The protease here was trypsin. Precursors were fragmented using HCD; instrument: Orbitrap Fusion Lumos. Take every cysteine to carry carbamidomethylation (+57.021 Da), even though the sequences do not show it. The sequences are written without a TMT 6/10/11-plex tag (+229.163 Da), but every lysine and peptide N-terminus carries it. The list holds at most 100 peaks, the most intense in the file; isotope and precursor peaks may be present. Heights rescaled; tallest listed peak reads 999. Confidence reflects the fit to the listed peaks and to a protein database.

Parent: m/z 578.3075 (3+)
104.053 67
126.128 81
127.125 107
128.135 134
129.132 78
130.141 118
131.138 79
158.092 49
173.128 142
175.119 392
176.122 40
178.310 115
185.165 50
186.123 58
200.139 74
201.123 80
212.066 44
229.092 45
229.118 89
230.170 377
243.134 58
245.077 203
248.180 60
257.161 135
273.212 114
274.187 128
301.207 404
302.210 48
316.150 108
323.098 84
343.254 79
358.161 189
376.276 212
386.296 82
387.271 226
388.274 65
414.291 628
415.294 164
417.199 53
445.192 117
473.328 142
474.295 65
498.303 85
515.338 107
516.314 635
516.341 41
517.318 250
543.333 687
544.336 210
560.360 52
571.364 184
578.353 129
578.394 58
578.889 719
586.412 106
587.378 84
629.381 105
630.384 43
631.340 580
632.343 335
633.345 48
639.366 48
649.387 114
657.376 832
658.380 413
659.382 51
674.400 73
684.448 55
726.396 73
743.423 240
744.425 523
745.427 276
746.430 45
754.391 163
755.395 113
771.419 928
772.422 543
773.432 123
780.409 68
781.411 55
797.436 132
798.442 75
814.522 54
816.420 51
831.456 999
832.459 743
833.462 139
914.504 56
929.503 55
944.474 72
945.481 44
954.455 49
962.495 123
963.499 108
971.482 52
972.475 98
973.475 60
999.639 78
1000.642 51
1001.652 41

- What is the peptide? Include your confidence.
  ALENNMSLDEIVR, 99%

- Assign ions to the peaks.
  y7+ 831.46
b5+ 771.42
b4+ 657.38
y7+ 13C 832.46
b3+ 543.33
y4+ 516.31
b2+ 414.29
y5+ 631.34
b5+ 13C 772.42
y6+ 744.43
b4+ 13C 658.38
b1+ 301.21
y1+ 175.12
cleaved tag 230.17
y5+ 13C 632.34
y6+ 13C 745.43
y4+ 13C 517.32
a5+ 743.42
y3+ 387.27
b3+ 13C 544.34
int(DE) 245.08
int(LDE) 358.16
b2+ 13C 415.29
b5-NH3+ 754.39
int(SL-CO) 173.13
y7+ 13C2 833.46
y2-NH3+ 257.16
tag reporter 128.14
y2+ 274.19
b5+ 13C2 773.43
y8+ 962.50
tag reporter 130.14
int(SLDE) 445.19
a1+ 273.21
b5-NH3+ 13C 755.40
y8+ 13C 963.50
int(SLD) 316.15
tag reporter 127.13
a3+ 515.34
a4+ 629.38
int(LD) 229.12
y4-H2O+ 498.30
a2+ 386.30
tag reporter 126.13
int(SL) 201.12
tag reporter 131.14
tag reporter 129.13
immonium M 104.05
y3+ 13C 388.27
int(LE) 243.13
b7-H2O+ 971.48
b4+ 13C2 659.38
y1-NH3+ 158.09
b1+ 13C 302.21
b4-H2O+ 639.37
y5+ 13C2 633.35
int(NN) 229.09
y6+ 13C2 746.43
a4+ 13C 630.38
a3+ 13C 516.34
y1+ 13C 176.12

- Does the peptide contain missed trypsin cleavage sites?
  Missed cleavages: none.

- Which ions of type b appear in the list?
  b1, b2, b3, b4 and b5.